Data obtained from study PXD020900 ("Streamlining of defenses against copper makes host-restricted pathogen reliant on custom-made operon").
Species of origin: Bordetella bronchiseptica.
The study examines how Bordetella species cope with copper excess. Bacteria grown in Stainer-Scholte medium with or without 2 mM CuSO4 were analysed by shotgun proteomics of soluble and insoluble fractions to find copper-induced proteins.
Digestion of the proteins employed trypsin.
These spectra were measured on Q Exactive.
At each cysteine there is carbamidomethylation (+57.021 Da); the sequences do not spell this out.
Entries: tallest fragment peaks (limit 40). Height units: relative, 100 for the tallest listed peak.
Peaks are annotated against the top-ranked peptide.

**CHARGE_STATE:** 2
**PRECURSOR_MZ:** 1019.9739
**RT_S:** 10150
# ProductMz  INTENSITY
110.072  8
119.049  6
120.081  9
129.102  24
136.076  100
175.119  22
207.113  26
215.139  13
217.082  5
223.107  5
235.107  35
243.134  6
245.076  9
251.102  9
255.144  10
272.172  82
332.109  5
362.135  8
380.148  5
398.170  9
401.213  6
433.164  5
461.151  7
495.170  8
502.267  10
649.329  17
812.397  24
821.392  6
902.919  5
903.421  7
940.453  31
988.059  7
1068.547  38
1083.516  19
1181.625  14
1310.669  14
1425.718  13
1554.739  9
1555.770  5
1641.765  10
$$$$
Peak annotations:
y1	175.12
y2	272.17
y3	401.21
y4	502.27
y5	649.33
y6	812.40
y7	940.45
y8	1068.55
y9	1181.63
y10	1310.67
y12	1554.74
y13	1641.77
y13^2	821.39
y14^2	902.92
b2	235.11
b3	398.17
y2-NH3	255.14
a2	207.11
internal EI-CO	215.14
internal SE	217.08
internal YS-CO	223.11
internal EI	243.13
internal ED	245.08
internal YS	251.10
internal SED	332.11
internal YSE-H2O	362.14
internal YSE	380.15
internal SEDE	461.15
internal YSED	495.17
imm. F	120.08
imm. Y	136.08
y14^2+i	903.42
Putative IDs:
1) YAYSEDEIKQYFTEPR: firm, 99%
Modifications: none | Calculated monoisotopic mass: 2037.9320 Da | Taxon: Bordetella bronchiseptica | Residues whose order the peaks leave open: Y1-A2, E5-D6